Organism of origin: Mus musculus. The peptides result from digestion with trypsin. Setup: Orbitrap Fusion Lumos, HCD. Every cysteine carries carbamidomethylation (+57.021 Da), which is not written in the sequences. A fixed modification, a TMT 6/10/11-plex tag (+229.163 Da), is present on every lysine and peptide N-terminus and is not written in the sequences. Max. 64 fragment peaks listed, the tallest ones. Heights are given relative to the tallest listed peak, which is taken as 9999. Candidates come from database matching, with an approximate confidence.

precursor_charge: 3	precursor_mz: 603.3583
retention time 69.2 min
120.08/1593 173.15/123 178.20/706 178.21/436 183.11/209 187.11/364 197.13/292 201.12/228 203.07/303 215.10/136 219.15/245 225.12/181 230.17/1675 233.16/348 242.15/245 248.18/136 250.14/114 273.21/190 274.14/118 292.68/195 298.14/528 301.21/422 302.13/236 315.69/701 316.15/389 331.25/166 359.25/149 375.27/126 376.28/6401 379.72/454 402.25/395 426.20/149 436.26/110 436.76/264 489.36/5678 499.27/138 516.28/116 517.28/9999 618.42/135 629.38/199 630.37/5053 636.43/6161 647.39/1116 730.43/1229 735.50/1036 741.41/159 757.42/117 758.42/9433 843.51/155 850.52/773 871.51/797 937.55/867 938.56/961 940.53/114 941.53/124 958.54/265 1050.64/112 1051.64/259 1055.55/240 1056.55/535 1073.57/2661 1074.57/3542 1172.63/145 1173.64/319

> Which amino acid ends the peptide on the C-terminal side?
K, that is, lysine.

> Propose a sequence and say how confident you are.
* ATDLQLSDVFLK - firm

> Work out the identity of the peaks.
120.08	Imm-F
183.11	int. LS-H2O
187.11	int. DV-CO
201.12	int. LS
203.07	int. SD
215.10	int. DV
230.17	intact tag
242.15	int. LQ
273.21	a1
298.14	int. LSD-H2O
301.21	b1
302.13	int. SDV
316.15	int. LSD
359.25	y1-NH3
376.28	y1
402.25	b2
489.36	y2
499.27	b3-H2O
517.28	b3
618.42	y3-H2O
630.37	b4
636.43	y3
730.43	a5
735.50	y4
758.42	b5
843.51	a6
850.52	y5
871.51	b6
937.55	y6
938.56	y6 isotope
940.53	b7-H2O
958.54	b7
1050.64	y7
1055.55	b8-H2O
1073.57	b8
1074.57	b8 isotope
1172.63	b9

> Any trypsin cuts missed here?
No missed cleavages.

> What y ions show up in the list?
y1, y2, y3, y4, y5, y6 and y7.